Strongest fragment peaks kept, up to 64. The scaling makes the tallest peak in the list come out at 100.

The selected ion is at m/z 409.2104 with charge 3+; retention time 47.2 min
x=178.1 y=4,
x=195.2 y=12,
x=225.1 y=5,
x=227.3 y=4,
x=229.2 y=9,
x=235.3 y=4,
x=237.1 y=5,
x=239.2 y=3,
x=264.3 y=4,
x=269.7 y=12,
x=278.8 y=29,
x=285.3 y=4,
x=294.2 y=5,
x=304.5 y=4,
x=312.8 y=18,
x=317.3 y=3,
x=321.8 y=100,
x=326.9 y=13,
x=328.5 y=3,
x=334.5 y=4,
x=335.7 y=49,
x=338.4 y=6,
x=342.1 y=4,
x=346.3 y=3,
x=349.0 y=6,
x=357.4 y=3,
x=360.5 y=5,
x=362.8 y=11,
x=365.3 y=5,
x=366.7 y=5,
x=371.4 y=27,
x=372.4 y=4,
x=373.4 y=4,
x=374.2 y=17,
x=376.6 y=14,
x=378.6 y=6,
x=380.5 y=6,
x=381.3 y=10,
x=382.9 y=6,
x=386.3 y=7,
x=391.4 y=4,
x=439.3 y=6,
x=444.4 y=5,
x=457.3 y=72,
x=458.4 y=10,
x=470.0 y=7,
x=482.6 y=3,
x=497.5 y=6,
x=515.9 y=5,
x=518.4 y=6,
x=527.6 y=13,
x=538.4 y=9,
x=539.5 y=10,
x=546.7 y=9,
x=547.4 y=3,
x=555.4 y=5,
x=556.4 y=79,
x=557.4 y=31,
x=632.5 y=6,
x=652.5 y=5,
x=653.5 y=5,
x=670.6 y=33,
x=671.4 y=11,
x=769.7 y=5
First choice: DGDRLLVATHE [99%]
Mods: none | Molecular formula: C51H84N16O19 | Calculated monoisotopic mass: 1224.6099 Da | Error: -0.4 ppm | Share of listed intensity explained: 38% | Observed mass: 1224.609 Da
Matched peaks: 285.3 (y2) | 386.3 (y3) | 457.3 (y4) | 229.2 (y4++) | 556.4 (y5) | 278.8 (y5++) | 470.0 (y8++) | 527.6 (y9++) | 444.4 (b4) | 670.6 (b6) | 769.7 (b7) | 439.3 (y4-H2O) | 269.7 (y5-H2O++) | 458.4 (y4 isotope) | 671.4 (b6 isotope)

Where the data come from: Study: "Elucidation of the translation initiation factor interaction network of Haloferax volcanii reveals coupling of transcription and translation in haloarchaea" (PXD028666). Sample origin: Haloferax volcanii. Nickel-chelating Sepharose affinity eluates dialyzed, trypsin digested, C18 desalted; nanoLC on 50 cm C18 column, Orbitrap Velos Pro, data-dependent CID or HCD MS/MS; Proteome Discoverer SEQUEST search. Experimental condition: material: cytoplasmic extract, nickel affinity eluate; extract: His6-tag co-affinity isolation, tryptic digest. Proteins were digested with trypsin. These are CID spectra acquired on LTQ Orbitrap Velos. MS2 resolution: low (0.5 m/z tolerance).